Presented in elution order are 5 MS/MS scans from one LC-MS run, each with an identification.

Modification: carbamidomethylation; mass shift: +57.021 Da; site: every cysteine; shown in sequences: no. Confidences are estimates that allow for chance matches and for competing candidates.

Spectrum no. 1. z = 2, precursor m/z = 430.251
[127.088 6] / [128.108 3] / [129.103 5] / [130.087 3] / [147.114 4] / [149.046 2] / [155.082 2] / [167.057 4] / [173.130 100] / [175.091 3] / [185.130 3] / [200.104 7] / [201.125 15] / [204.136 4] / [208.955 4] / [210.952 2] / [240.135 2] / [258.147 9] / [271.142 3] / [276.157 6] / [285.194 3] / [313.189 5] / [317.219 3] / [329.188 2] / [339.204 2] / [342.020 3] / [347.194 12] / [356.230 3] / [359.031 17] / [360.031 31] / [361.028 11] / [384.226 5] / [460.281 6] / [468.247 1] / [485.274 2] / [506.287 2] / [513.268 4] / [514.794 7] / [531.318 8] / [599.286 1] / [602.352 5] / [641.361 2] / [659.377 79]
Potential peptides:
* SLGAALAEK | secure
Chemical formula: C37H66N10O13
Calculated mass: 858.4811 Da
Matched intensity: 68%
Neutral mass: 858.487 Da
Labelled peaks:
  147.114 y1
  276.157 y2
  347.194 y3
  460.281 y4
  531.318 y5
  602.352 y6
  659.377 y7
  201.125 b2
  258.147 b3
  329.188 b4
  129.103 y1-H2O
  130.087 y1-NH3
  641.361 y7-H2O
  240.135 b3-H2O
  173.130 a2
  185.130 internal AL
  200.104 internal GAA
  313.189 internal LGAA

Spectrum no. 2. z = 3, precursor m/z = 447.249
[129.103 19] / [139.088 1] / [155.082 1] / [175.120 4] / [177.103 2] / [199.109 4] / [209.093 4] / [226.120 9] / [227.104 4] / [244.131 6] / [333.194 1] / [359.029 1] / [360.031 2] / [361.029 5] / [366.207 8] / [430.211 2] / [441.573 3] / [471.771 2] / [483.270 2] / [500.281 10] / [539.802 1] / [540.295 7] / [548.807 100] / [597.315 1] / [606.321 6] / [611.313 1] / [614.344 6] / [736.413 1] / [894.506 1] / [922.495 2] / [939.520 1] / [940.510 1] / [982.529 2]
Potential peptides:
* KDPGATRPGVWR | secure
Chemical formula: C59H94N20O16
Calculated mass: 1338.7157 Da
Matched intensity: 78%
Neutral mass: 1338.725 Da
Labelled peaks:
  175.120 y1
  614.344 y5
  471.771 y8 2+
  500.281 y9 2+
  548.807 y10 2+
  366.207 y10 3+
  606.321 y11 2+
  244.131 b2
  597.315 y5-NH3
  982.529 y9-NH3
  539.802 y10-H2O 2+
  540.295 y10-NH3 2+
  226.120 b2-H2O
  227.104 b2-NH3
  441.573 precursor-NH3 3+
  155.082 internal PG
  483.270 internal PGATR

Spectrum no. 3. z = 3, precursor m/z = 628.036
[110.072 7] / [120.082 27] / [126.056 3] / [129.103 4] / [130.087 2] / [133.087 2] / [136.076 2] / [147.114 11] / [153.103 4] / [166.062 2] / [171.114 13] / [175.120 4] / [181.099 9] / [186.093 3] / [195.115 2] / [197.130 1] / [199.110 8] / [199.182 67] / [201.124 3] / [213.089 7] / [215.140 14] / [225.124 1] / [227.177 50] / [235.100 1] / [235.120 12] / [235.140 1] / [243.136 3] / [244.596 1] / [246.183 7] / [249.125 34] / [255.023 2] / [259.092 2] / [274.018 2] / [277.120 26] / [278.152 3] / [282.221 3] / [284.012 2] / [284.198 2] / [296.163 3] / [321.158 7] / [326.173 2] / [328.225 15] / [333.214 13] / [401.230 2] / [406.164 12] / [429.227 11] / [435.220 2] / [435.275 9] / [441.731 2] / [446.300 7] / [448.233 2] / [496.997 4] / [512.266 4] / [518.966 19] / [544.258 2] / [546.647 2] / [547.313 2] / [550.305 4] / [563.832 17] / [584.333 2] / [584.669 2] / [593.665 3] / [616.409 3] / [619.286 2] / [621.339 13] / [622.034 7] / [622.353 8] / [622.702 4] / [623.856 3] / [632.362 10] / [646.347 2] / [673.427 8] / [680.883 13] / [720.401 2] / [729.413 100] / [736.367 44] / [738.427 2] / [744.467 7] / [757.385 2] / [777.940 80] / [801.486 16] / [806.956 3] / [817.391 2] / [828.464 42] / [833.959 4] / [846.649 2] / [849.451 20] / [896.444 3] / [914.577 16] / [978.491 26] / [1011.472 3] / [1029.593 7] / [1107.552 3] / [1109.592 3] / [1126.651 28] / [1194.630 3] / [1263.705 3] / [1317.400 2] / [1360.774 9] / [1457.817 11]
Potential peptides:
* LLTPPPHPDLGAGGLLSVK | secure
Chemical formula: C87H144N22O24
Calculated mass: 1881.0724 Da
Matched intensity: 67%
Neutral mass: 1881.086 Da
Labelled peaks:
  147.114 y1
  246.183 y2
  333.214 y3
  446.300 y4
  616.409 y6
  673.427 y7
  744.467 y8
  801.486 y9
  914.577 y10
  1029.593 y11
  1126.651 y12
  563.832 y12 2+
  1263.705 y13
  632.362 y13 2+
  1360.774 y14
  680.883 y14 2+
  1457.817 y15
  729.413 y15 2+
  777.940 y16 2+
  518.966 y16 3+
  828.464 y17 2+
  227.177 b2
  328.225 b3
  129.103 y1-H2O
  130.087 y1-NH3
  215.140 y4-NH3 2+
  720.401 y15-H2O 2+
  738.427 b7-H2O
  199.182 a2
  622.034 precursor-H2O 3+
  622.353 precursor-NH3 3+
  171.114 internal LG
  181.099 internal TP-H2O
  195.115 internal PP
  199.110 internal TP
  201.124 internal LS
  213.089 internal PD
  235.120 internal PH
  278.152 internal TPP-H2O
  284.198 internal GLL
  296.163 internal TPP
  326.173 internal PDL
  429.227 internal PPPH
  544.258 internal PPHPD
  110.072 immonium H

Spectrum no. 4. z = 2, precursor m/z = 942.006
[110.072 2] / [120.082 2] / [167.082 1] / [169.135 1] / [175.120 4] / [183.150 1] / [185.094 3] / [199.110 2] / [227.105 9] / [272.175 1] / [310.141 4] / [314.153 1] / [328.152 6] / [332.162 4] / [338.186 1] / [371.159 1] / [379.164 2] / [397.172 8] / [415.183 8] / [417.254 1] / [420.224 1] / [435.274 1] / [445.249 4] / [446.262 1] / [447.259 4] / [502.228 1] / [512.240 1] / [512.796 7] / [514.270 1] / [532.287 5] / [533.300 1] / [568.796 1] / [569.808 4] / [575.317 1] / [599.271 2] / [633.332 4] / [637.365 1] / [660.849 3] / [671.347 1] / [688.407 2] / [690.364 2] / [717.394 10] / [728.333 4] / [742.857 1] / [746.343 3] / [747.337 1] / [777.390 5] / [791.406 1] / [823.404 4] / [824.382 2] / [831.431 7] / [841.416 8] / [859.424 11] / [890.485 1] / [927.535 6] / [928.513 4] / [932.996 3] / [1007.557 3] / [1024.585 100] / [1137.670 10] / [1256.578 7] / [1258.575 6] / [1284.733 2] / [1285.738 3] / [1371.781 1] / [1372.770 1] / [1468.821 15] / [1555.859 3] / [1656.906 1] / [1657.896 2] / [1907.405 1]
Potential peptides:
* PETSPSFLPPLPSLGTSR | secure
Chemical formula: C85H135N21O27
Calculated mass: 1881.9836 Da
Matched intensity: 76%
Neutral mass: 1881.997 Da
Labelled peaks:
  175.120 y1
  420.224 y4
  533.300 y5
  717.394 y7
  927.535 y9
  1024.585 y10
  512.796 y10 2+
  1137.670 y11
  1284.733 y12
  1371.781 y13
  1468.821 y14
  1555.859 y15
  1656.906 y16
  227.105 b2
  328.152 b3
  415.183 b4
  512.240 b5
  599.271 b6
  746.343 b7
  859.424 b8
  1007.557 y10-NH3
  310.141 b3-H2O
  397.172 b4-H2O
  728.333 b7-H2O
  841.416 b8-H2O
  199.110 a2
  831.431 a8
  932.996 precursor-H2O 2+
  167.082 internal SP-H2O
  185.094 internal SP
  314.153 internal PSF-H2O
  332.162 internal PSF
  445.249 internal PSFL
  120.082 immonium F
  1657.896 y16 isotope

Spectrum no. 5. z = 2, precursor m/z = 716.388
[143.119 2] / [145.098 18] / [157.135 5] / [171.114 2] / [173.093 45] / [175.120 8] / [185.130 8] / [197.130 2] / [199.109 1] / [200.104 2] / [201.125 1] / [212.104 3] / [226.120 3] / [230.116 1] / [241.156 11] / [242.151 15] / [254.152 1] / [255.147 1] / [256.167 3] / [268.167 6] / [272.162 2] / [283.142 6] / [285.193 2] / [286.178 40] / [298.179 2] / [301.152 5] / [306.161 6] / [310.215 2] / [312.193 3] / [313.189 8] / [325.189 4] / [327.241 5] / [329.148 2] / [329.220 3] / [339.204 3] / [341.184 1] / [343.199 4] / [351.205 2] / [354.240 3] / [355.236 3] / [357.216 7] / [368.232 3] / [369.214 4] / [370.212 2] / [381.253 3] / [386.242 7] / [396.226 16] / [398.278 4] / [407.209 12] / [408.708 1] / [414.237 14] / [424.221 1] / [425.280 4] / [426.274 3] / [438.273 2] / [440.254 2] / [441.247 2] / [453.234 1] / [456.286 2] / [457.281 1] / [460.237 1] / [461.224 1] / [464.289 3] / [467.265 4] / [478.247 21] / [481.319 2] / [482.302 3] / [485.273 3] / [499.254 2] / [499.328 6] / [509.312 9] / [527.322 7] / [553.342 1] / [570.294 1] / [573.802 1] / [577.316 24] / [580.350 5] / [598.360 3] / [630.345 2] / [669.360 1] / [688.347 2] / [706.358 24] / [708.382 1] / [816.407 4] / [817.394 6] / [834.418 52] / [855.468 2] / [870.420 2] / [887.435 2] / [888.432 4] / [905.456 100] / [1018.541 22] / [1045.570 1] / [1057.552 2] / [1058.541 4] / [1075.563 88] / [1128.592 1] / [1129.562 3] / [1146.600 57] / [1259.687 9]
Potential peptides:
* TALAGLAQEVATMR | secure
Chemical formula: C60H106N18O20S
Calculated mass: 1430.7551 Da
Matched intensity: 85%
Neutral mass: 1430.761 Da
Labelled peaks:
  175.120 y1
  306.161 y2
  407.209 y3
  478.247 y4
  577.316 y5
  706.358 y6
  834.418 y7
  905.456 y8
  453.234 y8 2+
  1018.541 y9
  1075.563 y10
  1146.600 y11
  573.802 y11 2+
  1259.687 y12
  630.345 y12 2+
  173.093 b2
  286.178 b3
  357.216 b4
  414.237 b5
  527.322 b6
  598.360 b7
  855.468 b9
  460.237 y4-H2O
  461.224 y4-NH3
  688.347 y6-H2O
  816.407 y7-H2O
  817.394 y7-NH3
  408.708 y7-H2O 2+
  888.432 y8-NH3
  1057.552 y10-H2O
  1058.541 y10-NH3
  1128.592 y11-H2O
  268.167 b3-H2O
  339.204 b4-H2O
  396.226 b5-H2O
  509.312 b6-H2O
  580.350 b7-H2O
  145.098 a2
  329.220 a4
  386.242 a5
  499.328 a6
  143.119 internal GL-CO
  157.135 internal AL-CO
  171.114 internal GL
  185.130 internal AL
  200.104 internal AQ
  242.151 internal LAG
  254.152 internal VAT-H2O
  256.167 internal ALA
  272.162 internal VAT
  313.189 internal LAQ
  329.148 internal AQE
  355.236 internal LAGL
  370.212 internal GLAQ

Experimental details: Sample source (organism): Homo sapiens. Fragmentation was carried out by HCD.